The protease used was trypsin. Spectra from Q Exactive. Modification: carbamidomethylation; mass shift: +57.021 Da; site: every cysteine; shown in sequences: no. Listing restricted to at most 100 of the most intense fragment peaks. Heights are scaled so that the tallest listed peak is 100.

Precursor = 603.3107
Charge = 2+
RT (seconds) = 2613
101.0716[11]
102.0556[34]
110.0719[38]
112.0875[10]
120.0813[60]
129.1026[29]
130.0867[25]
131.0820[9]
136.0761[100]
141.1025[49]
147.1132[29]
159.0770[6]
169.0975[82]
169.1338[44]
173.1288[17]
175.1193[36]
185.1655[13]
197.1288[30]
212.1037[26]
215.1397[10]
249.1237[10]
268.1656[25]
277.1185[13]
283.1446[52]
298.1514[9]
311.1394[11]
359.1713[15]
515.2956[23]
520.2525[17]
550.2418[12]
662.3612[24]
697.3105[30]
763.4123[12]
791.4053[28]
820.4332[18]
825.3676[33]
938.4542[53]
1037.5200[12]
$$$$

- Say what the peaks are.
  immonium Q	101.0716
immonium R-17	112.0875
immonium F	120.0813
a2	141.1025
b2	169.0975
y1	175.1193
b3	268.1656
y4	550.2418
y5	697.3105
y6	825.3676
y7	938.4542
y8	1037.5200

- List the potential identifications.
  APVLQFTNCR, 0.99

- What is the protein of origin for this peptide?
  N-acetylglucosamine-6-phosphate deacetylase (AMDHD2, A0A9L0S8K8), residues 10 to 19.